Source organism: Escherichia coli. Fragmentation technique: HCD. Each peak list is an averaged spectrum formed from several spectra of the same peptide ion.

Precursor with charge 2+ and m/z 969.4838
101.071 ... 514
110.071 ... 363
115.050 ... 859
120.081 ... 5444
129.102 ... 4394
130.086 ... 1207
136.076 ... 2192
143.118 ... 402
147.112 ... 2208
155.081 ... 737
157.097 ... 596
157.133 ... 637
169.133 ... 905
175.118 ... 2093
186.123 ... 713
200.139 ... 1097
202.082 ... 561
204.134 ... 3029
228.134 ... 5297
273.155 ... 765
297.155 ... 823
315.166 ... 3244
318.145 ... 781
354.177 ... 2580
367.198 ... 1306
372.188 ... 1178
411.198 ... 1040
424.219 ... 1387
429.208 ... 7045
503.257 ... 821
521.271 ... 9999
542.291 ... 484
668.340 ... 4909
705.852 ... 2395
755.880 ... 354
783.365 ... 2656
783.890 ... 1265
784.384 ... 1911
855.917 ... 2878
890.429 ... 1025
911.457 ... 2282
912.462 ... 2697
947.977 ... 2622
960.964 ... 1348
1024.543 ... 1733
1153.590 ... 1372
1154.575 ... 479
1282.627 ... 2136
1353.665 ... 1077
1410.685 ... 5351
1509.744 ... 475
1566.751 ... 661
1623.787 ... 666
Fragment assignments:
y_1: 147.112
y_2: 204.134
y_3: 367.198
y_4: 424.219
y_5: 521.271
y_6: 668.340
y_7: 783.365
y_8: 911.457
y_9: 1024.543
y_10: 1153.590
y_11: 1282.627
y_12: 1353.665
y_13: 1410.685
y_13^2: 705.852
y_14: 1509.744
y_15^2: 783.890
y_16: 1623.787
y_17^2: 855.917
y_18^2: 912.462
b_1: 115.050
b_2: 228.134
b_3: 315.166
b_4: 372.188
b_5: 429.208
y_1-18: 129.102
y_1-17: 130.086
y_2-18: 186.123
b_3-18: 297.155
b_4-18: 354.177
b_5-18: 411.198
a_2: 200.139
precursor-17^2: 960.964
int(PG): 155.081
int(GV): 157.097
int(SGG): 202.082
int(PGY): 318.145
F immonium: 120.081
Y immonium: 136.076
y_15^2 M+1: 784.384
y_10 M+1: 1154.575
Top hit: [+43.0058]-ALSGGVGAEELKDFPGYGK
Posterior probability: 0.99
PTMs: carbamylation on the N-terminus; Elemental formula: C86H132N22O29; Calculated mass: 1936.9531 Da; Matched intensity: 89%; Source protein: Dye-decolorizing peroxidase YfeX (yfeX, P76536); Protein positions: 66-84; Order taken from the database: none